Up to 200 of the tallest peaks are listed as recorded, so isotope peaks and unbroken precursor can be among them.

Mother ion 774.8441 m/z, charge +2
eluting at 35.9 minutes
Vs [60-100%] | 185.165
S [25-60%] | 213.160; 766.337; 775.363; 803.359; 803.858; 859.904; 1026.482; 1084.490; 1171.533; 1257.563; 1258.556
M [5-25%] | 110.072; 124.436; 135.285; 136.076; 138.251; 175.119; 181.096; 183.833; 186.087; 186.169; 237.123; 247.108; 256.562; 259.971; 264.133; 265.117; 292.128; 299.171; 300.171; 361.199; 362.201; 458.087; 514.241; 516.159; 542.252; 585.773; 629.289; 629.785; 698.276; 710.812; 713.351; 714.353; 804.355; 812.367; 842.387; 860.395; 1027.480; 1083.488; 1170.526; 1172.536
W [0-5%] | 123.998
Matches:
#1 QYSSGPSETNHWR (0.99)
Modifications: none
Elemental formula: C66H93N21O23
Error: -1.1 ppm
Matched intensity: 38%
Taxon: Homo sapiens
Order taken from the database: P6-S7, T9-H11
Fragment assignments:
m/z 766.337: prec-NH3++
m/z 1026.482: y8
m/z 1257.563: y11
m/z 1258.556: y11 isotope
m/z 136.076: imm. Y
m/z 361.199: y2
m/z 542.252: y9++
m/z 1170.526: y10
m/z 1083.488: y9
m/z 713.351: y5
m/z 175.119: y1
m/z 629.289: y11++
m/z 585.773: y10++
m/z 1027.480: y8 isotope
m/z 842.387: y6
m/z 264.133: a2
m/z 710.812: y12++
m/z 714.353: y5 isotope
m/z 629.785: y11++ isotope
m/z 362.201: y2 isotope
m/z 292.128: b2
m/z 110.072: imm. H

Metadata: Biological source: Homo sapiens. The data were collected using HCD fragmentation.